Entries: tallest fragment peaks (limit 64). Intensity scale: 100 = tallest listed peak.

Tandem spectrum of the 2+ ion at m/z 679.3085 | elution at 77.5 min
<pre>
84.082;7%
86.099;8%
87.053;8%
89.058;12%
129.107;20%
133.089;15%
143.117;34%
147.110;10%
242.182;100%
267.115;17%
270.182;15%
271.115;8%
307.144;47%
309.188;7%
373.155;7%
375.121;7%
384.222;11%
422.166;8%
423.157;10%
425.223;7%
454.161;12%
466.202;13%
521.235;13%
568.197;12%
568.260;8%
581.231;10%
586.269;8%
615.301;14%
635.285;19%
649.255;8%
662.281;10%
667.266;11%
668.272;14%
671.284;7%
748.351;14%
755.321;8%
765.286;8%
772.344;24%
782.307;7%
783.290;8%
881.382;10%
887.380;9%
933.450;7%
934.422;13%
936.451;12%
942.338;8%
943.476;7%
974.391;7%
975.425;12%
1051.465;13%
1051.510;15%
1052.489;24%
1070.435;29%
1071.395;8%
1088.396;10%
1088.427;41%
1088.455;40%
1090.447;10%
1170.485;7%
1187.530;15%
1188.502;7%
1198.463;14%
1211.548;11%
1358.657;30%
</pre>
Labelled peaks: 84.082: imm K-NH3, 86.099: imm L/I, 143.117: a1, 147.110: y1, 242.182: a2, 270.182: b2, 307.144: y2, 384.222: b3, 422.166: y3, 466.202: internal DHNV, 521.235: y4, 635.285: y5, 755.321: y6-NH3, 772.344: y6, 887.380: y7, 936.451: b8, 974.391: y8, 1051.465: b9, 1070.435: y9-H2O, 1071.395: y9-NH3, 1088.455: y9, 1170.485: y10-NH3, 1187.530: y10
Leading candidate: (+57.02)-LVNSDHNVDC(+57.02)K (likely)

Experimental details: Experimental condition: organism: Helicobacter pylori. The proteins underwent trypsin digestion.